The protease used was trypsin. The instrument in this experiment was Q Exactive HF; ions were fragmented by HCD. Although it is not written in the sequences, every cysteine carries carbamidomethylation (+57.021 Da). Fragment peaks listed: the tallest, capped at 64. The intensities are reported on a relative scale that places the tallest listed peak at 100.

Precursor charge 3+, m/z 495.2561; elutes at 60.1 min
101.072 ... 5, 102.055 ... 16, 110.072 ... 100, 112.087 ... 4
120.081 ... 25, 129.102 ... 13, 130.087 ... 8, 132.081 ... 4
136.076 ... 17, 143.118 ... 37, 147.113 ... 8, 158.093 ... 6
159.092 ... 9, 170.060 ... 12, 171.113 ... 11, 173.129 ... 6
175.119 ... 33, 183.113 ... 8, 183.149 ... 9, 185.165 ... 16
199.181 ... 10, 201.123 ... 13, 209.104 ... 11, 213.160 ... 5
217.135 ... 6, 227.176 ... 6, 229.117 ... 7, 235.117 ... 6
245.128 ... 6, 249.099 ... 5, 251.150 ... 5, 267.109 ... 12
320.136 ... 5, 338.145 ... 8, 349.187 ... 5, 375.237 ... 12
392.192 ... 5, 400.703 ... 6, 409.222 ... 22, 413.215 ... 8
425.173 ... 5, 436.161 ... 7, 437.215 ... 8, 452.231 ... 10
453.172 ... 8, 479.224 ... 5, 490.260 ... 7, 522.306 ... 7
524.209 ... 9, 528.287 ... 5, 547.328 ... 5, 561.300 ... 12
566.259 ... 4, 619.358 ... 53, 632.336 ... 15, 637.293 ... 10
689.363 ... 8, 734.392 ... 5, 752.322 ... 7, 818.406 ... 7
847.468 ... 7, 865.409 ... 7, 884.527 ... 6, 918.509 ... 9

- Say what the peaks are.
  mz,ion
175.119,y1
409.222,y3
522.306,y4
619.358,y5
734.392,y6
847.468,y7
918.509,y8
528.287,y9++
229.117,b2
566.259,b5
637.293,b6
865.409,b8
158.093,y1-NH3
392.192,y3-NH3
201.123,a2
209.104,internal-HA
249.099,internal-EH-H2O
267.109,internal-EH
320.136,internal-AEH-H2O
338.145,internal-AEH
437.215,internal-HALD
453.172,internal-DAEH
102.055,imm E
110.072,imm H
112.087,imm R-NH3
136.076,imm Y

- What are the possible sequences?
  IDAEHALDPIYAR
Estimated probability: 0.99

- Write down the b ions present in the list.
  b2, b5, b6 and b8.

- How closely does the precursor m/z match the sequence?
  Error in ppm: -0.1 (calculated m/z 495.2562).

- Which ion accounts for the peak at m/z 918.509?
  m/z 918.509 = y8; the last 8 residues (ALDPIYAR), charge 1+.